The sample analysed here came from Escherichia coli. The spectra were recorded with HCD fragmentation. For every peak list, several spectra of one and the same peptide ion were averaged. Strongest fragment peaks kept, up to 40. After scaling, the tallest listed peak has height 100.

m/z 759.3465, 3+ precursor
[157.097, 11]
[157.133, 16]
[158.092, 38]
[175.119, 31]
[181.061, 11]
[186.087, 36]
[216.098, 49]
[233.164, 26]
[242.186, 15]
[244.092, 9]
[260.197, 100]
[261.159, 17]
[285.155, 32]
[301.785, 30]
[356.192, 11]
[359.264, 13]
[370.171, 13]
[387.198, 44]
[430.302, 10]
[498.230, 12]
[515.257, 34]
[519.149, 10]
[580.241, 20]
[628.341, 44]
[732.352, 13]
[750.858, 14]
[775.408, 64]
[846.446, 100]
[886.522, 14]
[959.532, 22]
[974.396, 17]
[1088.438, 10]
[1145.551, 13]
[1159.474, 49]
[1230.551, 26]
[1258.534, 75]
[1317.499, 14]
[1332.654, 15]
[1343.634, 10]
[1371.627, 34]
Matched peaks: {"175.12": "y1 +R", "387.20": "y3 +PD", "515.26": "y4 +Q", "628.34": "y5 +I", "775.41": "y6 +F", "846.45": "y7 +A", "959.53": "y8 +I", "157.10": "b2 +GV", "285.16": "b3 +Q", "356.19": "b4 +A", "1317.50": "b12", "158.09": "y1-NH3", "370.17": "y3-NH3", "498.23": "y4-NH3", "216.10": "QD-CO internal", "233.16": "FI-CO internal", "244.09": "QD internal", "261.16": "FI internal", "519.15": "DC[+57.0215]QD internal"}
Call: GVQADEQDC[+57.0215]QDAIAFIQPDR
P(correct): 99%
Modified residues: carbamidomethylation on C9; Chemical formula: C94H146N28O36S; Monoisotopic mass: 2275.0175 Da; Cleavages seen: 10 of 19; Protein match: NH(3)-dependent NAD(+) synthetase (nadE, P18843); Residues: 86-105; Stretches of unproven order: G1-V2, D5-A12, P18-D19